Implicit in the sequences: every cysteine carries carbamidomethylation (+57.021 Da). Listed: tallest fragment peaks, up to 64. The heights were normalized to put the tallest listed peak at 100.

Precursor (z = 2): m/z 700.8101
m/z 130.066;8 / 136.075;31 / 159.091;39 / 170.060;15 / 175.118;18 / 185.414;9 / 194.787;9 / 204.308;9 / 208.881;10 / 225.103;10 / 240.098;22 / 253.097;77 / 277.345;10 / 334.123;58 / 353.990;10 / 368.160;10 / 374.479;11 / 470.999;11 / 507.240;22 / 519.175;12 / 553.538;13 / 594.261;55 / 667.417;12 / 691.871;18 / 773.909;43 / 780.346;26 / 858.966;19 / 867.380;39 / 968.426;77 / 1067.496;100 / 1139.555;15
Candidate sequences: {"WM(ox)VTSWSACTR": "99%"}
Mods: oxidation on M2
Calculated monoisotopic mass: 1399.6013 Da
Precursor mass error: +3.1 ppm
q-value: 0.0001
Source protein: ADAMTS-like protein 1 (Adamtsl1, Q8BLI0)
Observed mass: 1399.606 Da
Peak annotations:
159.091  imm(W)
175.118  y1+
334.123  b2+
507.240  y4+
594.261  y5+
780.346  y6+
867.380  y7+
968.426  y8+
1067.496  y9+

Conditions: Origin (species): Mus musculus. Proteolysis was carried out with trypsin. Spectra were acquired by HCD fragmentation; the instrument was Q Exactive.